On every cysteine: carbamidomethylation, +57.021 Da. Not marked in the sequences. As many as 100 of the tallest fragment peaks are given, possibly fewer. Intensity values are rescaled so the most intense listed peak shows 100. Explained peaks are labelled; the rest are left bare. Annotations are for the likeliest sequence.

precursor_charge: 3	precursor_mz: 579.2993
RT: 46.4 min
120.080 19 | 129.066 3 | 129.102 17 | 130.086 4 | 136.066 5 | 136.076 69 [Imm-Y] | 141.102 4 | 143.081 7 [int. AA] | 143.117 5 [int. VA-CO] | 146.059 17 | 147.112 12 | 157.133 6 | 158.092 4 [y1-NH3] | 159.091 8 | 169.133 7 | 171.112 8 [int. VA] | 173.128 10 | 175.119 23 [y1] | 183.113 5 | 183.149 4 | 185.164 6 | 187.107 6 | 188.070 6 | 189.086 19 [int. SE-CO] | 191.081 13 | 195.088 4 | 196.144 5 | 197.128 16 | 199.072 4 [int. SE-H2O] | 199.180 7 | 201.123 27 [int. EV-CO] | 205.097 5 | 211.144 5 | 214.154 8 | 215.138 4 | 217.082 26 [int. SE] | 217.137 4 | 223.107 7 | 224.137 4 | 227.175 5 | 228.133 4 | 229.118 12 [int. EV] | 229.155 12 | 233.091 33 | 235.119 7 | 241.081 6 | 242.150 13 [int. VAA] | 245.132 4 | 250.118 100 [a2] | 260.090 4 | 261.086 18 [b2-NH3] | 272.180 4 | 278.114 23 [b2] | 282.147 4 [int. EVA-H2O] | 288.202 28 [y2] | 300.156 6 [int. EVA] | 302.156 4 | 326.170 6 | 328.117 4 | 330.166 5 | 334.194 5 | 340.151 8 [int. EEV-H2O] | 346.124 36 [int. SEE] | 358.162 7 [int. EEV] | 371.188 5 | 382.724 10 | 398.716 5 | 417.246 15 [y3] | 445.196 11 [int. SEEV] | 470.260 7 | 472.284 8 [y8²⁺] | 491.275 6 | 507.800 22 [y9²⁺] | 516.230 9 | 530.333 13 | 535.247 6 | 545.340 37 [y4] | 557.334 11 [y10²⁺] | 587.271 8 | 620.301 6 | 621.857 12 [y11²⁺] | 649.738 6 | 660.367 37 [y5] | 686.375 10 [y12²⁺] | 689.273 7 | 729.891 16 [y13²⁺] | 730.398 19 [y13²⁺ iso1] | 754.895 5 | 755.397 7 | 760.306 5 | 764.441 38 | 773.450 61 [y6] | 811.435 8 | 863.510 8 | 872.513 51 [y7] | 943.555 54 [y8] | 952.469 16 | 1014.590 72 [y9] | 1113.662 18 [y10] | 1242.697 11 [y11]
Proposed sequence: NYSEEVAAVIDKEIR 99%
Modified residues: none | Precursor error: -1.6 ppm | Bond coverage: 13 of 14 | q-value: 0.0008 | Protein: ATP-dependent zinc metalloprotease FtsH (ftsH, E6MGL6) | Residues: 537-551 | Precursor neutral mass: 1734.876 Da

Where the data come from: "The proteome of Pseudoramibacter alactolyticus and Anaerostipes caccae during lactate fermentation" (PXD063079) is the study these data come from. Organisms in this study: Anaerostipes caccae and Pseudoramibacter alactolyticus. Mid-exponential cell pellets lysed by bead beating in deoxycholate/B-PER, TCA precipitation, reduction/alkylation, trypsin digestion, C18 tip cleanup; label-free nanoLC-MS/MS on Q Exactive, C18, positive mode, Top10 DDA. Sample conditions: material: cells; time: mid-exponential phase. Proteins were cut into peptides with trypsin. The measurements used Q Exactive as the mass spectrometer and HCD for fragmentation.